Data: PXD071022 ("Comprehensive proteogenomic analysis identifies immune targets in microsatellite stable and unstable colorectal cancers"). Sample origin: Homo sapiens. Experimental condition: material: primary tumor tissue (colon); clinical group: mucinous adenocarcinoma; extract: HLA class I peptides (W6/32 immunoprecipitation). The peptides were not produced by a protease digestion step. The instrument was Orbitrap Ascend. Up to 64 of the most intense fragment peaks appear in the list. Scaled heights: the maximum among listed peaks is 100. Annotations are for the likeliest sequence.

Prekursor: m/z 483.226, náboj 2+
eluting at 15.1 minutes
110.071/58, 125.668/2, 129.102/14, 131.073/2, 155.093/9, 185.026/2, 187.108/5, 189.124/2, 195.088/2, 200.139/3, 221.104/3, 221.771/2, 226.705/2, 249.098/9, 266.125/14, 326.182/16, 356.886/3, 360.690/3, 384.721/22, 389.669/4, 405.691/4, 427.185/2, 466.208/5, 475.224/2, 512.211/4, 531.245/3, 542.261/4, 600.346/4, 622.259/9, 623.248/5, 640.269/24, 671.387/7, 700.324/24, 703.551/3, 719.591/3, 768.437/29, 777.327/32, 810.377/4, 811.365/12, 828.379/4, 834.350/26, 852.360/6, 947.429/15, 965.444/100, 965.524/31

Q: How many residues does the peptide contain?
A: The peptide is 9 residues long.

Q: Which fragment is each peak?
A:
189.12 y2 +GL
326.18 y3 +H
542.26 y5 +SE
700.32 y7 +SA
828.38 y8 +Q
266.13 b2 +HQ
640.27 b6
777.33 b7 +H
834.35 b8 +G
810.38 y8-H2O
811.37 y8-NH3
405.69 y8-H2O++
249.10 b2-NH3
622.26 b6-H2O
623.25 b6-NH3
965.44 prec
195.09 HG internal
110.07 H immonium

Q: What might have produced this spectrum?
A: HQSASEHGL, very high, 99%

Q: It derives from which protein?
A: S-formylglutathione hydrolase (ESD, P10768), residues 68 to 76.

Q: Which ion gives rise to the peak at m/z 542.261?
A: The ion at m/z 542.261 is y5, corresponding to the last 5 residues (SEHGL), charge 1+.